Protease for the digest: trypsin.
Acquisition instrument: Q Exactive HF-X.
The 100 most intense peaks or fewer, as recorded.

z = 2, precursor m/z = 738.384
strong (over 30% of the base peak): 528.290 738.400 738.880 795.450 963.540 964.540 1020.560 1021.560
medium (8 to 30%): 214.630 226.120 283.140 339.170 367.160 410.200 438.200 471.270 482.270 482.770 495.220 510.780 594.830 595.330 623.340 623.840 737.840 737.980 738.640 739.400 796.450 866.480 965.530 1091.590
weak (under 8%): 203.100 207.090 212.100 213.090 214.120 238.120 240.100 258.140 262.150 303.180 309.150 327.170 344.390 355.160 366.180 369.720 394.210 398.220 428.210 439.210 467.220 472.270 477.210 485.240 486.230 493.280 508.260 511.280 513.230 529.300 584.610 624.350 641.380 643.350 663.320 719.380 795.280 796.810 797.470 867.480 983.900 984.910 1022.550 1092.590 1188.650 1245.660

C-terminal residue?
It is arginine (R).

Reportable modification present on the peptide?
Modifications to report: none.

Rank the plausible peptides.
ETGPAGPAGPIGPAGAR - confident

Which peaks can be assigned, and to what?
203.100 (a(2)), 213.090 (b(2)-H2O), 226.120 (internal-GPA), 283.140 (internal-GPAG), 303.180 (y(3)), 367.160 (b(4)-H2O), 369.720 (y(8)^2), 394.210 (internal-PAGPA), 398.220 (y(9)^2), 438.200 (b(5)-H2O), 471.270 (y(5)), 472.270 (y(5) 13C), 482.270 (y(11)^2), 482.770 (y(11)^2 13C), 485.240 (a(6)), 493.280 (internal-PAGPIG), 495.220 (b(6)-H2O), 510.780 (y(12)^2), 511.280 (y(12)^2 13C), 513.230 (b(6)), 528.290 (y(6)), 594.830 (y(14)^2), 595.330 (y(14)^2 13C), 623.340 (y(15)^2), 623.840 (y(15)^2 13C), 641.380 (y(7)), 663.320 (b(8)-H2O), 795.450 (y(9)), 796.450 (y(9) 13C), 866.480 (y(10)), 867.480 (y(10) 13C), 963.540 (y(11)), 964.540 (y(11) 13C), 1020.560 (y(12)), 1021.560 (y(12) 13C), 1091.590 (y(13)), 1092.590 (y(13) 13C), 1188.650 (y(14)), 1245.660 (y(15))

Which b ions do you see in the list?
b6.